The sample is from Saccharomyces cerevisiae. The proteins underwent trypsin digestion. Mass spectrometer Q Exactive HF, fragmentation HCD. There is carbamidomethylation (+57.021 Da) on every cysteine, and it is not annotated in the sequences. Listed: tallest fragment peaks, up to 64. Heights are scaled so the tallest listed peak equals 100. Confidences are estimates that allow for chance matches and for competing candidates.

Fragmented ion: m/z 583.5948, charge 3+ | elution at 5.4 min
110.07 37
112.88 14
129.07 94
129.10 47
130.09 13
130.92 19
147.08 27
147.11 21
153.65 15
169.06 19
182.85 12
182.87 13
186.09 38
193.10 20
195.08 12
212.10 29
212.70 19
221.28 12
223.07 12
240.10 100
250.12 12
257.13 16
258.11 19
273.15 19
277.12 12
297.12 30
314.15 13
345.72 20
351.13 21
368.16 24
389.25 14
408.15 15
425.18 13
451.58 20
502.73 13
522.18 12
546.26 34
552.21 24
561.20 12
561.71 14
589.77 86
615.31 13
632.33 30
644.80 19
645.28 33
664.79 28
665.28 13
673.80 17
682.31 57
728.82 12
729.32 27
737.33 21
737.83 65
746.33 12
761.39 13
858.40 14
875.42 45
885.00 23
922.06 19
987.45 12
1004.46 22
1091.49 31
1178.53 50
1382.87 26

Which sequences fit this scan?
* EQQGQSSENENENKK (confidence 99%)

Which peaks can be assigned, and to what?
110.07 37 unassigned
112.88 14 unassigned
129.07 94 unassigned
129.10 47 y1-H2O
130.09 13 y1-NH3
130.92 19 unassigned
147.08 27 unassigned
147.11 21 y1
153.65 15 unassigned
169.06 19 unassigned
182.85 12 unassigned
182.87 13 unassigned
186.09 38 QG internal
193.10 20 unassigned
195.08 12 unassigned
212.10 29 unassigned
212.70 19 unassigned
221.28 12 unassigned
223.07 12 unassigned
240.10 100 b2-H2O
250.12 12 unassigned
257.13 16 QQ internal
258.11 19 b2
273.15 19 unassigned
277.12 12 unassigned
297.12 30 unassigned
314.15 13 QQG internal
345.72 20 unassigned
351.13 21 unassigned
368.16 24 b3-H2O
389.25 14 y3
408.15 15 unassigned
425.18 13 b4-H2O
451.58 20 unassigned
502.73 13 y8^2+
522.18 12 unassigned
546.26 34 y9^2+
552.21 24 unassigned
561.20 12 unassigned
561.71 14 unassigned
589.77 86 y10^2+
615.31 13 y5-NH3
632.33 30 y5
644.80 19 y11-H2O^2+
645.28 33 y11-NH3^2+
664.79 28 unassigned
665.28 13 unassigned
673.80 17 y12-NH3^2+
682.31 57 y12^2+
728.82 12 unassigned
729.32 27 unassigned
737.33 21 y13-H2O^2+
737.83 65 y13-NH3^2+
746.33 12 y13^2+
761.39 13 y6
858.40 14 y7-NH3
875.42 45 y7
885.00 23 unassigned
922.06 19 unassigned
987.45 12 y8-NH3
1004.46 22 y8
1091.49 31 y9
1178.53 50 y10
1382.87 26 unassigned